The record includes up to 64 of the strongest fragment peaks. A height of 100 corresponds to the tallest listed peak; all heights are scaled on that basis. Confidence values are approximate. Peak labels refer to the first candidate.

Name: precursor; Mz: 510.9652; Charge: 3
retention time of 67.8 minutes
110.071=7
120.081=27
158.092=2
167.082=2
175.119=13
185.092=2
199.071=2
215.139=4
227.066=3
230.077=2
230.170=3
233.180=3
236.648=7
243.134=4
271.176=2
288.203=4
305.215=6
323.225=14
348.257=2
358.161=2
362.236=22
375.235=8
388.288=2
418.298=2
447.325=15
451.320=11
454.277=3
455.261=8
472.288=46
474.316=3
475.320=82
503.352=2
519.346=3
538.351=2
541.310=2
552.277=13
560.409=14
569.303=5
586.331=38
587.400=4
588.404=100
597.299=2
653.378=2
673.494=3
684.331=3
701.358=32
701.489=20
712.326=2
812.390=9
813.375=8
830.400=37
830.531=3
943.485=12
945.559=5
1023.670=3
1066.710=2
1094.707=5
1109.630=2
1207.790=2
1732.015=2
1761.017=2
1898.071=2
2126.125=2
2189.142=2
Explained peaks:
158.092  y1-NH3
167.082  internal PS-H2O
175.119  y1
185.092  internal PS
215.139  internal LE-CO
230.077  internal DN
236.648  y4^2
243.134  internal LE
271.176  y2-NH3
288.203  y2
305.215  intact tag
358.161  internal LED
362.236  b1
375.235  y3
447.325  a2
454.277  y4-H2O
455.261  y4-NH3
472.288  y4
475.320  b2
560.409  a3
569.303  y5-NH3
586.331  y5
588.404  b3
673.494  a4
684.331  y6-NH3
701.358  y6
701.489  b4
812.390  y7-H2O
813.375  y7-NH3
830.400  y7
830.531  b5
943.485  y8
945.559  b6
Rank 1: (+304.21)-GLLLEDNPSIR (confidence 0.99)
Mods: a TMTpro tag on the N-terminus; Elemental formula: C61[13C]7H116N16[15N]2O21; Theoretical neutral mass: 1529.8738 Da; Stretches of unproven order: none

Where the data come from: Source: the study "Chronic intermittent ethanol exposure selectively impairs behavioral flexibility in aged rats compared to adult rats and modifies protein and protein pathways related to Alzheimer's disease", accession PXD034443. The biological source of the sample is Rattus norvegicus. Conditions of this sample: material: hippocampus; time: aged (70 weeks old at start); tmt mix: ethanol gavage and water gavage rats; fraction: 1. The proteins underwent trypsin digestion. The mass spectrometer was Q Exactive HF.